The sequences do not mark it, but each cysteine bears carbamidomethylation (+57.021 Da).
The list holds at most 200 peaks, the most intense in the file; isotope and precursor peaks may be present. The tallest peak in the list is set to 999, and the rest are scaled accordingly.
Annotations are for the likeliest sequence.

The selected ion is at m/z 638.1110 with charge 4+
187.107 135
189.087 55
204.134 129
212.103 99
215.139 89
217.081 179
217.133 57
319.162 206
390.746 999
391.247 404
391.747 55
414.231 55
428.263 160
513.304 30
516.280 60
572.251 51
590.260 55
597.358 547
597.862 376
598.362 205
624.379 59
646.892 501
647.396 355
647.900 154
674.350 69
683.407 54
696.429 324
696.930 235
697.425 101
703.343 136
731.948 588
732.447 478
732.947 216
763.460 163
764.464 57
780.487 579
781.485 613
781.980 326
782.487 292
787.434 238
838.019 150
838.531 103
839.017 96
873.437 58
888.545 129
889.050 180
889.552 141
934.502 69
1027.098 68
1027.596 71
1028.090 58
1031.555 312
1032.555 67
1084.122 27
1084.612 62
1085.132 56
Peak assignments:
212.103 internal-PN
215.139 internal-TL
390.746 y7^2
391.247 y7^2 isotope
391.747 y7^2 2nd isotope
428.263 y4
590.260 internal-PNGGYT
597.358 y11^2
597.862 y11^2 isotope
598.362 y11^2 2nd isotope
646.892 y12^2
647.396 y12^2 isotope
647.900 y12^2 2nd isotope
696.429 y13^2
696.930 y13^2 isotope
731.948 y14^2
732.447 y14^2 isotope
732.947 y14^2 2nd isotope
763.460 y7-NH3
764.464 y7-NH3 isotope
780.487 y7
781.485 y15^2
781.980 y15^2 isotope
782.487 y15^2 2nd isotope
838.019 y16^2
888.545 y17^2
889.050 y17^2 isotope
889.552 y17^2 2nd isotope
1027.098 y20^2
1027.596 y20^2 isotope
1028.090 y20^2 2nd isotope
1084.122 y21^2
Peptide call: GDLPNGGYTLVAVVGIKDPVRPGVR [fairly confident, 90%]
Modified residues: none
Calculated mass: 2548.4126 Da
Error: +0.9 ppm
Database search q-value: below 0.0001
Precursor neutral mass: 2548.415 Da
Residues the ladder does not order: G1-P4, G6-Y8, G15-D18, P19-R21, P22-R25

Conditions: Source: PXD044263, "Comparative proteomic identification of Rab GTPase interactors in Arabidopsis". Organism: Arabidopsis thaliana. Sample conditions: strain: Col-0; material: roots; treatment: naphthyl acetic acid; dose: 5 µM; time: 3 days after treatment (17 days growth); medium: 0.3x Murashige and Skoog, 1% sucrose, liquid; extract: anti-GFP co-immunoprecipitation of crosslinked microsomes. Proteolytic enzyme: trypsin. Acquisition was done on Q Exactive.